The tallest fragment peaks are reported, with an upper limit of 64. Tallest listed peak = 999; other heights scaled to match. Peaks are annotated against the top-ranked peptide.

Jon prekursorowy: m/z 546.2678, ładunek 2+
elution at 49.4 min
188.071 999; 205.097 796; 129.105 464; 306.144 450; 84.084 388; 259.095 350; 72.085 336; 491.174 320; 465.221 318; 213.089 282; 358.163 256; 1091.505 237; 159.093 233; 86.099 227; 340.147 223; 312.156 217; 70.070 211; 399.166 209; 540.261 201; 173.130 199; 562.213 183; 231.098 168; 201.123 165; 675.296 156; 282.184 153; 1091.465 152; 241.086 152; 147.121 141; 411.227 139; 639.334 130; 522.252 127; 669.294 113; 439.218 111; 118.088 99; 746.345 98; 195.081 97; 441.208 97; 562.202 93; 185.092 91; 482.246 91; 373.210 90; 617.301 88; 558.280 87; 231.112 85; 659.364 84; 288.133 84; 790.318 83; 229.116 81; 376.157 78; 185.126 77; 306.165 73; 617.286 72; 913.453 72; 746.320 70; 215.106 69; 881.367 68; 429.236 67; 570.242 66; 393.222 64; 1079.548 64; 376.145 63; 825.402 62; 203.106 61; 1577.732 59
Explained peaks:
159.093 → imm. W
205.097 → y1
231.098 → a2
241.086 → b2-H2O
259.095 → b2
288.133 → y2-H2O
306.144 → y2
340.147 → b3-H2O
358.163 → b3
429.236 → int EVVT
439.218 → b4-H2O
540.261 → b5-H2O
558.280 → b5
617.286 → y5-H2O
639.334 → b6-H2O
Best candidate: EEVVTVETW (secure)
Mods: none; Chemical formula: C49H74N10O18; Theoretical neutral mass: 1090.5183 Da; Bond coverage: 5 of 8; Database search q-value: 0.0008; Organism: Homo sapiens; Measured neutral mass: 1090.521 Da

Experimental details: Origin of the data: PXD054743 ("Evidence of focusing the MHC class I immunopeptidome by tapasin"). Material from Homo sapiens was analysed. Sample conditions: strain: LCL 721.220; material: B-lymphoblast cell line; genotype: HLA-B*44:02 with tapasin; extract: MHC class I immunoaffinity purified peptides, acid eluted; fraction: 8. The workflow contained no protease digestion step. Acquisition instrument: TripleTOF 5600.